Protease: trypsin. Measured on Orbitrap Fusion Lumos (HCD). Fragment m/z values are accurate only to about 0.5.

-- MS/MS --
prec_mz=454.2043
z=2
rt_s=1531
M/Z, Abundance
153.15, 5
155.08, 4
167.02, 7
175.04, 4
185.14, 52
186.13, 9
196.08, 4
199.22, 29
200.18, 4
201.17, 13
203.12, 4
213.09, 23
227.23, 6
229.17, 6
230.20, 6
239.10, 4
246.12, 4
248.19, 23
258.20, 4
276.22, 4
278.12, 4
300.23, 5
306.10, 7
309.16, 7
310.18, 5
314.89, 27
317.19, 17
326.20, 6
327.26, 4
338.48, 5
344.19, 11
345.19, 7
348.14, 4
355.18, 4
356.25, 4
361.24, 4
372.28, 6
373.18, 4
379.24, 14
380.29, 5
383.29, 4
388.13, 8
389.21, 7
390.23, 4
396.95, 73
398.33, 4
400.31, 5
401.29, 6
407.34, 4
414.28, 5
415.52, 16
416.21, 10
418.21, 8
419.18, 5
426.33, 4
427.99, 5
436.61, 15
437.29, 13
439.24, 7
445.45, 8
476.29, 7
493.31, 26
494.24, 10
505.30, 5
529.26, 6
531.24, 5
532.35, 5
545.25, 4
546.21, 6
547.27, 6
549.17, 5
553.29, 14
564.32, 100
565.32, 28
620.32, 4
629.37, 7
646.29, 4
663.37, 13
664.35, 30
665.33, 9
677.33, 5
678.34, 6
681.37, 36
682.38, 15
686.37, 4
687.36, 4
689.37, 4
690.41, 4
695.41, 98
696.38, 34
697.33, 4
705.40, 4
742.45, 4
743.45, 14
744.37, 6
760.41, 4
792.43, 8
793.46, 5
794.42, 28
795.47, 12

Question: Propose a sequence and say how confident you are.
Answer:
1. DPMANMTK (prob. 0.99)

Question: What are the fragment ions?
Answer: a2+ (185.14); b2+ (213.09); y2-H2O+ (230.20); y2+ (248.19); b3-H2O+ (326.20); b3+ (344.19); y3-H2O+ (361.24); y3+ (379.24); y3+ M+1 (380.29); y7++ (396.95); y4-NH3+ (476.29); y4+ (493.31); y4+ M+1 (494.24); b5+ (529.26); y5+ (564.32); y5+ M+1 (565.32); y6-H2O+ (677.33); y6-NH3+ (678.34); y6+ (695.41); y6+ M+1 (696.38); y7+ (792.43); y7+ M+1 (793.46)

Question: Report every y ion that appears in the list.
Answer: y2, y3, y4, y5, y6 and y7.

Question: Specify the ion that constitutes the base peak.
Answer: At m/z 564.32: y5+, corresponding to the last 5 residues (ANMTK), charge 1+.